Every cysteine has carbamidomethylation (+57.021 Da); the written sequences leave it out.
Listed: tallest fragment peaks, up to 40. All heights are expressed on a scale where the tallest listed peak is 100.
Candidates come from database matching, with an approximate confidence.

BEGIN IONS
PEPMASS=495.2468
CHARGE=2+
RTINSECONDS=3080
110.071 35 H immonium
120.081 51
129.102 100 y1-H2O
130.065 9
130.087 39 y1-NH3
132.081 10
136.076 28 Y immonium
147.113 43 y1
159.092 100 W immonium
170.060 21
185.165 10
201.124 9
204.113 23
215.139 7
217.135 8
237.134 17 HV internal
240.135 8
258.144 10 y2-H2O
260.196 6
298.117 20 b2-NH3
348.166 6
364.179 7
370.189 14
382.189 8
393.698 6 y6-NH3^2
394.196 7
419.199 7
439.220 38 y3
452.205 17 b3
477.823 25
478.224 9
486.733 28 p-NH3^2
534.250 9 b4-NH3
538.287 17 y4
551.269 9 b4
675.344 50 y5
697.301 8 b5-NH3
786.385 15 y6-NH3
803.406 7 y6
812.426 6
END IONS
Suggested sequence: WQHVYEK - 99%
Modified residues: none; Source protein: RAC-alpha serine/threonine-protein kinase (AKT1, P31749); Location: 413-419; Taxon: Homo sapiens; Precursor neutral mass: 988.479 Da; Order not fixed by the main ion series: Y5-E6

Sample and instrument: This one is from Homo sapiens. These are HCD spectra.